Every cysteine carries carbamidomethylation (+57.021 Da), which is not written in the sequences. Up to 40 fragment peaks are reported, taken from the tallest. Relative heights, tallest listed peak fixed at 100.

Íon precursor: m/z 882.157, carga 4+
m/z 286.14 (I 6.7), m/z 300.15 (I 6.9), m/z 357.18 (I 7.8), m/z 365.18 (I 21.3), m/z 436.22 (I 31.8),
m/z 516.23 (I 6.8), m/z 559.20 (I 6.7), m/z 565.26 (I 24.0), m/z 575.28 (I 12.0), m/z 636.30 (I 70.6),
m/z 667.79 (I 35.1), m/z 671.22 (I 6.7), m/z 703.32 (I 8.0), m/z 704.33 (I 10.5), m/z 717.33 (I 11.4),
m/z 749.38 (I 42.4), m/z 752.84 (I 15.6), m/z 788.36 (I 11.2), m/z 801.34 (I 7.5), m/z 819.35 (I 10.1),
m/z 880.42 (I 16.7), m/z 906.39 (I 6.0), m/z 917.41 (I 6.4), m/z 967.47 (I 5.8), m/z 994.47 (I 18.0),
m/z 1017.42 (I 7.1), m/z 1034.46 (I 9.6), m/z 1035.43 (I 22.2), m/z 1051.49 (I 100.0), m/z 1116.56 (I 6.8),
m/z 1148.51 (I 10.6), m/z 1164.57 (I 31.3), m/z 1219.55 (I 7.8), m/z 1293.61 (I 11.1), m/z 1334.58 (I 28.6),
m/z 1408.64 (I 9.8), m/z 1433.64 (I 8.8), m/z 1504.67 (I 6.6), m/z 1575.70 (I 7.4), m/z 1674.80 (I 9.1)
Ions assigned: 365.18 [y3], 436.22 [y4], 565.26 [y5], 636.30 [y6], 749.38 [y7], 880.42 [y8], 994.47 [y9], 1051.49 [y10], 1164.57 [y11], 1293.61 [y12], 1408.64 [y13], 575.28 [b5], 704.33 [b6], 819.35 [b7], 906.39 [b8], 1035.43 [b9], 1148.51 [b10], 1219.55 [b11], 1334.58 [b12], 667.79 [b12^2], 1433.64 [b13], 717.33 [b13^2], 1504.67 [b14], 752.84 [b14^2], 1575.70 [b15], 788.36 [b15^2], 1674.80 [b16], 1034.46 [y10-17], 917.41 [y18-18^2], 801.34 [b7-18], 1017.42 [b9-18], 286.14 [int ADV], 300.15 [int LAD], 357.18 [int ADVA]
First choice: MSKEVEDSELADVAAVSAGNNDEIGNMIAEAMSK, 99%
Explained intensity: 94%
Bonds covered: 23 of 33
Protein's organism: Arabidopsis thaliana
Stretches of unproven order: M1-V5, S17-N21, M32-K34

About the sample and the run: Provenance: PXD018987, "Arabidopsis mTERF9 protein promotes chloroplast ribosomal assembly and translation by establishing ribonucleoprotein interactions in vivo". The sample was taken from Arabidopsis thaliana. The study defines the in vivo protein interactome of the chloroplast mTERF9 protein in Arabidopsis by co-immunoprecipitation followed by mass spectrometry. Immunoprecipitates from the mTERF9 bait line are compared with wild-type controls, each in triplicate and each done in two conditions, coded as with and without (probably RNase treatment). The peptides result from digestion with trypsin. Note that the instrument was Q Exactive.